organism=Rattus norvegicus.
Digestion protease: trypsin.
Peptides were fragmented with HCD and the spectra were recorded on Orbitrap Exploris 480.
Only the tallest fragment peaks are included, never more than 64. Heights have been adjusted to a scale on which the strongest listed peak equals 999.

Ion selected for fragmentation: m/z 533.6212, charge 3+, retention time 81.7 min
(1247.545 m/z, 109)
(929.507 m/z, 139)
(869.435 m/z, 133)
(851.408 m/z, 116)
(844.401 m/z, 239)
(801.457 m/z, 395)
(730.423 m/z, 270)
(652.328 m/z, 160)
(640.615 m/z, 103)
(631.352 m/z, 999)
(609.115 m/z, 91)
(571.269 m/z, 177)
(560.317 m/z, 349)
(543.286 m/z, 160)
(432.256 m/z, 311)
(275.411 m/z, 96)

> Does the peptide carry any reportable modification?
No, nothing to report.

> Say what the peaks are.
y4 = 432.26, y5-NH3 = 543.29, y5 = 560.32, b5 = 571.27, y6 = 631.35, b6-H2O = 652.33, y7 = 730.42, y8 = 801.46, b8 = 869.44, y9 = 929.51

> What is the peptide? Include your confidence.
* ELAEQVQAVAQSLGR [0.99]

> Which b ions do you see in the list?
b5 and b8.

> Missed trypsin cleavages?
Zero missed sites.

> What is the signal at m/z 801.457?
At m/z 801.457: y8, corresponding to the last 8 residues (AVAQSLGR), charge 1+.

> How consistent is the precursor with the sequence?
Computed m/z 533.6214, giving -0.4 ppm error.